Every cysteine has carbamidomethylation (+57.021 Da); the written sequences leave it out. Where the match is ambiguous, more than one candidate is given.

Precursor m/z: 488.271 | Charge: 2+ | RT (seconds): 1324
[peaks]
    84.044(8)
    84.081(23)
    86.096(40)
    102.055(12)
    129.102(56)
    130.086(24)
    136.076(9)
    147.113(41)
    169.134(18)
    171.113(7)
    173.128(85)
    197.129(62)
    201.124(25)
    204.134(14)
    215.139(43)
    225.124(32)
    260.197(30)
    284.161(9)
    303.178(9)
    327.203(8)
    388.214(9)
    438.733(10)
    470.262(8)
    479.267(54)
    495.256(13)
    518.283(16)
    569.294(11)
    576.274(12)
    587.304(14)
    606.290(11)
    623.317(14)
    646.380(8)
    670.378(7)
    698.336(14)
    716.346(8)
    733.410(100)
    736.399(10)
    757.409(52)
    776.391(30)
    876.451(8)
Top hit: [+42.0106]-SLSKEELK
Confidence: good
Monoisotopic mass: 974.5284 Da
Cleavages seen: 6 of 7
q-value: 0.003
Observed mass: 974.527 Da
Annotated peaks: 84.044 = immonium E-H2O; 84.081 = immonium K-NH3; 86.096 = immonium L/I; 102.055 = a1; 129.102 = y1-H2O; 130.086 = y1-NH3; 147.113 = y1; 173.128 = internal-LS-CO; 201.124 = internal-LS; 215.139 = a2; 225.124 = b2-H2O; 260.197 = y2; 479.267 = p-H2O++; 518.283 = y4; 569.294 = b5-H2O; 587.304 = b5; 646.380 = y5; 698.336 = b6-H2O; 716.346 = b6; 733.410 = y6

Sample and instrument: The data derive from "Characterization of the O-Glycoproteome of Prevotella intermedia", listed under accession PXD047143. The sample comes from Prevotella intermedia ATCC 25611 = DSM 20706. Conditions of this sample: strain: ATCC 25611. Protease: trypsin. Instrument = Orbitrap Fusion Lumos.